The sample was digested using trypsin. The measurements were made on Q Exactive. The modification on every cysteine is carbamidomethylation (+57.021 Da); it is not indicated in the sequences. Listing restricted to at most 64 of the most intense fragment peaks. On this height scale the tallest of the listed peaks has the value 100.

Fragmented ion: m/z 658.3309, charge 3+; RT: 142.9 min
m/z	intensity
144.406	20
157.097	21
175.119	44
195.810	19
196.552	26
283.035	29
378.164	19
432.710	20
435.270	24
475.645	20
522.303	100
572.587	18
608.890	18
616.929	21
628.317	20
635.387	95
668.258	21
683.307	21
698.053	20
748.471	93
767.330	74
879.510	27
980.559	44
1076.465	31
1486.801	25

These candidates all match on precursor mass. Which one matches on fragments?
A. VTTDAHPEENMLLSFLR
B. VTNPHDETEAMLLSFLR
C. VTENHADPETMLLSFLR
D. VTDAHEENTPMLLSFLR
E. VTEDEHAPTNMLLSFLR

Answer: C
The counts of b and y ions that match are 6 for A, 6 for B, 8 for C, 6 for D and 6 for E.

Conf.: 99%
Matched peaks:
y4: 522.303
y5: 635.387
y6: 748.471
b7: 767.330
y1: 175.119
y8: 980.559
b10-H2O: 1076.465
y7: 879.510
y3: 435.270